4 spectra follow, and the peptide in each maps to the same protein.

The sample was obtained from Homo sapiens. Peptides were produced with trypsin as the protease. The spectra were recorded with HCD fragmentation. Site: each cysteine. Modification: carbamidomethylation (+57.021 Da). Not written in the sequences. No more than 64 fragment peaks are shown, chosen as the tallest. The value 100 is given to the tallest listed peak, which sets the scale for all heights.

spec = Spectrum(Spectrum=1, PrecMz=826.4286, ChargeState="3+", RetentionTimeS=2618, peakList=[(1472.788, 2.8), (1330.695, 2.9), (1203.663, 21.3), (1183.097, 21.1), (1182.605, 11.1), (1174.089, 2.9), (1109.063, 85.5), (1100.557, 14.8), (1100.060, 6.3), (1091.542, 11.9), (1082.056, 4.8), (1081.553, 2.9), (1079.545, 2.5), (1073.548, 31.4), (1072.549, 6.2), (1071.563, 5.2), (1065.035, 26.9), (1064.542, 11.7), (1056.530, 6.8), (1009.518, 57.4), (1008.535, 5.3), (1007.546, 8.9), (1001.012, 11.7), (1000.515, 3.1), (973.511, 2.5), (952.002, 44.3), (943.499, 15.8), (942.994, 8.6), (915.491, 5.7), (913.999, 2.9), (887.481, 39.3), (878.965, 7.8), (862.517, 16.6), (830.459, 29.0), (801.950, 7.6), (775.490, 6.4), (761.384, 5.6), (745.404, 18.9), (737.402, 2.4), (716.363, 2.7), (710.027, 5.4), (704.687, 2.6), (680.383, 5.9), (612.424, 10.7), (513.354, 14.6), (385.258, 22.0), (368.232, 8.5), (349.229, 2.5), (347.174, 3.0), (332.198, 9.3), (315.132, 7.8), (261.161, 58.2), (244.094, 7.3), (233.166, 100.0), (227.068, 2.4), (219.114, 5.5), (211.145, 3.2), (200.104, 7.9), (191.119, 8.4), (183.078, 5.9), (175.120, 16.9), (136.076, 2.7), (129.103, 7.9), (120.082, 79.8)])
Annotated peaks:
| m/z | ion |
|---|---|
| 175.120 | y1+ +R |
| 385.258 | y3+ +PL |
| 513.354 | y4+ +K |
| 612.424 | y5+ +V |
| 775.490 | y6+ +Y |
| 862.517 | y7+ +S |
| 745.404 | y12++ |
| 801.950 | y13++ +I |
| 830.459 | y14++ +G |
| 887.481 | y15++ +N |
| 952.002 | y16++ +E |
| 1009.518 | y17++ +D |
| 1073.548 | y18++ +Q |
| 1109.063 | y19++ +A |
| 1182.605 | y20++ +F |
| 261.161 | b2+ +IF |
| 332.198 | b3+ +A |
| 368.232 | y3-NH3+ |
| 1472.788 | y12-NH3+ |
| 878.965 | y15-NH3++ |
| 942.994 | y16-H2O++ |
| 943.499 | y16-NH3++ |
| 1000.515 | y17-H2O++ |
| 1001.012 | y17-NH3++ |
| 1064.542 | y18-H2O++ |
| 1065.035 | y18-NH3++ |
| 1100.060 | y19-H2O++ |
| 1100.557 | y19-NH3++ |
| 1174.089 | y20-NH3++ |
| 233.166 | a2+ |
| 191.119 | int FA-CO |
| 200.104 | int AQ |
| 211.145 | int PL |
| 219.114 | int FA |
| 244.094 | int QD |
| 315.132 | int AQD |
| 347.174 | int FAQ |
| 120.082 | immonium F |
| 136.076 | immonium Y |
| 1183.097 | y20++ 13C |
Rank 1: IFAQDENGIN[Deamidated]RPVCSYVKPLR (prob. 0.99)

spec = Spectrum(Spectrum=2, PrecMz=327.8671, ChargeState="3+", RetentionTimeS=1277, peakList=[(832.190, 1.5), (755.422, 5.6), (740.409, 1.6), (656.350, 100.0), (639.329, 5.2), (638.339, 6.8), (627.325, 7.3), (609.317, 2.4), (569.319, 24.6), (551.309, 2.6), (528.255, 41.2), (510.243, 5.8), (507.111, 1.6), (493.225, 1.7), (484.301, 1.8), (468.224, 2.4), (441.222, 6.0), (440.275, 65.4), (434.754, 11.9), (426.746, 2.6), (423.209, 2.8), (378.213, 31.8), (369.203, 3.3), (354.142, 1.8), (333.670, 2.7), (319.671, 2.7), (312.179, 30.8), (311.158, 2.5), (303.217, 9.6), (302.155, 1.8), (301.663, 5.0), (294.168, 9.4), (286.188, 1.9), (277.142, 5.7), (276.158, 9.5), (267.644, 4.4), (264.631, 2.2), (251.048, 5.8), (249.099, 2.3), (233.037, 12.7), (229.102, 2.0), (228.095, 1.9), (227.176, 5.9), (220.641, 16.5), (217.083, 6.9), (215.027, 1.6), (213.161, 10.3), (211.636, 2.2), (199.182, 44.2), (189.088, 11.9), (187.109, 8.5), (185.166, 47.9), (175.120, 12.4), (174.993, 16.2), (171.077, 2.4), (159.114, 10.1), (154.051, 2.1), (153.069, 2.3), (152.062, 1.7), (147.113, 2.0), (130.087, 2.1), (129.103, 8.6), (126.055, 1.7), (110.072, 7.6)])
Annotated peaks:
| m/z | ion |
|---|---|
| 147.113 | y1+ +K |
| 303.217 | y2+ +R |
| 440.275 | y3+ +H |
| 220.641 | y3++ |
| 569.319 | y4+ +E |
| 656.350 | y5+ +S |
| 755.422 | y6+ +V |
| 378.213 | y6++ |
| 434.754 | y7++ +L |
| 227.176 | b2+ +LL |
| 129.103 | y1-H2O+ |
| 130.087 | y1-NH3+ |
| 286.188 | y2-NH3+ |
| 551.309 | y4-H2O+ |
| 276.158 | y4-H2O++ |
| 638.339 | y5-H2O+ |
| 639.329 | y5-NH3+ |
| 319.671 | y5-H2O++ |
| 199.182 | a2+ |
| 159.114 | int VS-CO |
| 185.166 | int LV-CO |
| 187.109 | int VS |
| 189.088 | int SE-CO |
| 213.161 | int LV |
| 217.083 | int SE |
| 294.168 | int HR |
| 354.142 | int SEH |
| 423.209 | int EHR |
| 510.243 | int SEHR |
| 110.072 | immonium H |
Rank 1: LLVSEHRK (prob. 0.99)

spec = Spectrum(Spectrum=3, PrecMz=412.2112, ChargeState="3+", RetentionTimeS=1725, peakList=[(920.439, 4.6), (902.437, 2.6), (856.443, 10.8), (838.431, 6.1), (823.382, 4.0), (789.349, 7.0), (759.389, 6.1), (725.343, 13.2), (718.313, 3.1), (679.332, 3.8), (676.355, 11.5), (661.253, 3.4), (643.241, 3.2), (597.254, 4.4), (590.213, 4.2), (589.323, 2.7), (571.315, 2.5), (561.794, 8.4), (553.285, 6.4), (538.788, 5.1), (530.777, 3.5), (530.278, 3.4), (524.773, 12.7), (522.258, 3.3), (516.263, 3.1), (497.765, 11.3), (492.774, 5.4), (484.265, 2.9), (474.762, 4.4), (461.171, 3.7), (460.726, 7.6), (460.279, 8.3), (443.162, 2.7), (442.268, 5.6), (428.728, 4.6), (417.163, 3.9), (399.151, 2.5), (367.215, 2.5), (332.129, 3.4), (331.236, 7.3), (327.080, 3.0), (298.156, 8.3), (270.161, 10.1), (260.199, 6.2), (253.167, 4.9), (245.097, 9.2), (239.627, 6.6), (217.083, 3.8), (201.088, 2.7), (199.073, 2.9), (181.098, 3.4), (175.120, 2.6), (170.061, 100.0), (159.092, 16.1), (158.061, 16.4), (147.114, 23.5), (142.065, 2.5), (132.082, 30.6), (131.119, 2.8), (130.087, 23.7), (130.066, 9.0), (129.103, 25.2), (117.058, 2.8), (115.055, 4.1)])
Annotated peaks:
| m/z | ion |
|---|---|
| 147.114 | y1+ +K |
| 260.199 | y2+ +I |
| 331.236 | y3+ +A |
| 460.279 | y4+ +E |
| 589.323 | y5+ +E |
| 676.355 | y6+ +S |
| 920.439 | y8+ +PM[Oxidation] |
| 460.726 | y8++ |
| 524.773 | y9++ +K |
| 129.103 | y1-H2O+ |
| 130.087 | y1-NH3+ |
| 442.268 | y4-H2O+ |
| 571.315 | y5-H2O+ |
| 759.389 | y7-CH4SO+ |
| 856.443 | y8-CH4SO+ |
| 902.437 | y8-H2O+ |
| 428.728 | y8-CH4SO++ |
| 492.774 | y9-CH4SO++ |
| 516.263 | y9-NH3++ |
| 298.156 | b2-NH3+ |
| 332.129 | int PM[Oxidation]S |
| 417.163 | int SEEA |
| 461.171 | int PM[Oxidation]SE |
| 590.213 | int PM[Oxidation]SEE |
| 661.253 | int PM[Oxidation]SEEA |
| 159.092 | immonium W |
Rank 1: WKPM[Oxidation]SEEAIK (prob. 0.99)

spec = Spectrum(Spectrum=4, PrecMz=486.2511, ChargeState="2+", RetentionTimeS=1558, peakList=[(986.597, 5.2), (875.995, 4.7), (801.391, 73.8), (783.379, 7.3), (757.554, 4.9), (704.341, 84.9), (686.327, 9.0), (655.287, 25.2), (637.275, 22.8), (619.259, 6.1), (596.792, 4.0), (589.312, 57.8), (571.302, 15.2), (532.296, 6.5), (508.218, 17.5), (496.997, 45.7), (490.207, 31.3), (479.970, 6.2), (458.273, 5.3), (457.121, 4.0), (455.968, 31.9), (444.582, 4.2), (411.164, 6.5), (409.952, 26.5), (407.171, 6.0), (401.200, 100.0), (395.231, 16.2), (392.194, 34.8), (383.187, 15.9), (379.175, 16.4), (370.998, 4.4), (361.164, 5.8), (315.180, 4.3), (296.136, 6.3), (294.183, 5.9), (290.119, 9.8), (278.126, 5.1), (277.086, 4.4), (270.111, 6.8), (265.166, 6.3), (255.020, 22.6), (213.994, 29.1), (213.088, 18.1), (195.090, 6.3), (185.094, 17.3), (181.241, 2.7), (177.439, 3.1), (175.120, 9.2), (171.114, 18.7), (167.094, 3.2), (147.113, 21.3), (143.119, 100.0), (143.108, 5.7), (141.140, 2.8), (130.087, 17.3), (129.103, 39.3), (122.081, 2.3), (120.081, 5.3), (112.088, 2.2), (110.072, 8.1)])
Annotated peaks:
| m/z | ion |
|---|---|
| 147.113 | y1+ +K |
| 294.183 | y2+ +F |
| 395.231 | y3+ +T |
| 532.296 | y4+ +H |
| 589.312 | y5+ +G |
| 704.341 | y6+ +D |
| 801.391 | y7+ +P |
| 401.200 | y7++ |
| 171.114 | b2+ +AV |
| 129.103 | y1-H2O+ |
| 130.087 | y1-NH3+ |
| 571.302 | y5-H2O+ |
| 686.327 | y6-H2O+ |
| 783.379 | y7-H2O+ |
| 392.194 | y7-H2O++ |
| 143.119 | a2+ |
| 167.094 | int GH-CO |
| 185.094 | int PD-CO |
| 195.090 | int GH |
| 213.088 | int PD |
| 270.111 | int PDG |
| 278.126 | int GHT-H2O |
| 296.136 | int GHT |
| 407.171 | int PDGH |
| 411.164 | int DGHT |
| 508.218 | int PDGHT |
| 655.287 | int PDGHTF |
| 110.072 | immonium H |
| 120.081 | immonium F |
Rank 1: AVPDGHTFK (prob. 0.99)

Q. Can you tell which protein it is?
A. Centrosomal protein of 76 kDa (CEP76, Q8TAP6).

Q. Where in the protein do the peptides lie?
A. IFAQDENGINRPVCSYVKPLR (308-328), WKPMSEEAIK (488-497), LLVSEHRK (534-541), AVPDGHTFK (586-594).

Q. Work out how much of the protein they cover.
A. Sequence coverage: 48/659 residues, 7%.